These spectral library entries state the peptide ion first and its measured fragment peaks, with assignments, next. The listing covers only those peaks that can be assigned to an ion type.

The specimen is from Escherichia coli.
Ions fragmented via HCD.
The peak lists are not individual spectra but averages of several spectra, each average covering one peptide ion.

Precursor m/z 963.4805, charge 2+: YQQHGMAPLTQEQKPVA
1640.790[27] <b14>,
1512.692[35] <b13>,
1506.773[11] <y14>,
1484.682[8] <a13>,
1384.634[27] <b12>,
1369.716[21] <y13>,
1255.587[18] <b11>,
1181.649[15] <y11>,
1127.525[15] <b10>,
1110.619[33] <y10>,
1109.516[11] <b10-H2O>,
1026.481[32] <b9>,
954.471[11] <p-H2O++>,
918.955[9] <b16++>,
900.474[8] <y8>,
869.419[9] <b15++>,
820.893[6] <b14++>,
816.345[100] <b7>,
788.348[12] <a7>,
753.889[11] <y14++>,
745.307[38] <b6>,
697.353[12] <PLTQEQ internal>,
692.819[9] <b12++>,
614.268[15] <b5>,
569.294[8] <PLTQE internal>,
557.245[19] <b4>,
542.329[8] <y5>,
529.250[15] <a4>,
487.214[7] <TQEQ internal>,
420.187[14] <b3>,
414.270[30] <y4>,
397.165[7] <HGMA internal>,
292.129[23] <b2>,
286.176[74] <y3>,
257.160[13] <QK internal>,
230.113[18] <TQ internal>,
197.128[45] <PV internal>,
169.133[29] <PV-CO internal>,
136.075[21] <Imm-Y>
ID confidence: confident, 99%